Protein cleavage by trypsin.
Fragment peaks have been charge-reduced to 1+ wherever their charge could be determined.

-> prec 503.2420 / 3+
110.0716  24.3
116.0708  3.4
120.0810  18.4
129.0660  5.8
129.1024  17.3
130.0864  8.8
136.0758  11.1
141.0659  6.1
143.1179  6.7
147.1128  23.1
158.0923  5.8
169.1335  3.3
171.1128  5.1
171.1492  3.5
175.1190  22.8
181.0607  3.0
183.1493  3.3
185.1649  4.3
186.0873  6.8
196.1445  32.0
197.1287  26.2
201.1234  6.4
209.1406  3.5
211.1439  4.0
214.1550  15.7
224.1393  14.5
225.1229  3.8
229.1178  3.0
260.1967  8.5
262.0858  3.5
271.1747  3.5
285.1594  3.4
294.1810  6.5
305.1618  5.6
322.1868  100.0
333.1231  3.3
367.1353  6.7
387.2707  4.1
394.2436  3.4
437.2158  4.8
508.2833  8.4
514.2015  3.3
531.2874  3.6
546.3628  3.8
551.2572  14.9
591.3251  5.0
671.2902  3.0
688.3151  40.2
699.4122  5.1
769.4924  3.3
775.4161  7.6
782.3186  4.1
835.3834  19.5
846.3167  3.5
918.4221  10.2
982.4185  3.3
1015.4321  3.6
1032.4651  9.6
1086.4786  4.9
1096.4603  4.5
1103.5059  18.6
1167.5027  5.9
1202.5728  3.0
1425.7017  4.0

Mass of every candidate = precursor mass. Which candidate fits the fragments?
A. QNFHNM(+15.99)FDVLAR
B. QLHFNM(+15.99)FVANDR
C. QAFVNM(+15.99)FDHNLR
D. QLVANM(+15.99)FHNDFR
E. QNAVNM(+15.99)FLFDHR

Option D, QLVANM(+15.99)FHNDFR. Matched b and y ions by option: 1 for A, 1 for B, 1 for C, 9 for D and 1 for E.

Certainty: very strong
Assignments:
imm. H 110.0716
imm. F 120.0810
int. VA-28 143.1179
y1-17 158.0923
int. VA 171.1128
y1 175.1190
int. AN 186.0873
a2 214.1550
b2-18 224.1393
b2-17 225.1229
int. NM(+15.99) 262.0858
y2-17 305.1618
y2 322.1868
int. ANM(+15.99) 333.1231
int. HND 367.1353
b4-18 394.2436
y3 437.2158
b5-18 508.2833
int. FHND 514.2015
y4 551.2572
y5-17 671.2902
y5 688.3151
y6 835.3834
y7-64 918.4221
y7 982.4185
y8-64 1032.4651
y8 1096.4603
y9-64 1103.5059
y9 1167.5027
y10-64 1202.5728